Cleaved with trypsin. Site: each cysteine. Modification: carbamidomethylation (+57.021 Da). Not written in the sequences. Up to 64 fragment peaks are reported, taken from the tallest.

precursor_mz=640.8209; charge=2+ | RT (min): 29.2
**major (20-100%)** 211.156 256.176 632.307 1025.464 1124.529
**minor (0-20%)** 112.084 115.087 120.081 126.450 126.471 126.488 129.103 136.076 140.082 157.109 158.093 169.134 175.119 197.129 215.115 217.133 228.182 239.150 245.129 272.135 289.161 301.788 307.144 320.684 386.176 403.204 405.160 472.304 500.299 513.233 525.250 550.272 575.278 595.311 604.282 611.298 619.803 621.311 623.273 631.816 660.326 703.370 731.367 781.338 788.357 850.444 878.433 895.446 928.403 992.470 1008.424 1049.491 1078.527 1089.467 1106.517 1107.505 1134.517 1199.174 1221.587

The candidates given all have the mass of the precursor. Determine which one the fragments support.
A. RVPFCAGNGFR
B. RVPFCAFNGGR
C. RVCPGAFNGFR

B, i.e. RVPFCAFNGGR. How many b and y ions match? 13 for A, 19 for B and 6 for C.

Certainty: 0.99
Labelled peaks:
175.119: y1
289.161: y3
403.204: y4
550.272: y5
621.311: y6
781.338: y7
928.403: y8
1025.464: y9
513.233: y9 2+
1124.529: y10
256.176: b2
500.299: b4
660.326: b5
731.367: b6
878.433: b7
992.470: b8
1049.491: b9
525.250: b9 2+
1106.517: b10
157.109: y1-H2O
158.093: y1-NH3
215.115: y2-NH3
272.135: y3-NH3
386.176: y4-NH3
604.282: y6-NH3
1008.424: y9-NH3
1107.505: y10-NH3
239.150: b2-NH3
228.182: a2
472.304: a4
703.370: a6
1078.527: a10
631.816: p-H2O 2+
632.307: p-NH3 2+
169.134: internal-VP-CO
197.129: internal-VP
217.133: internal-PF-CO
245.129: internal-PF
405.160: internal-PFC
120.081: imm F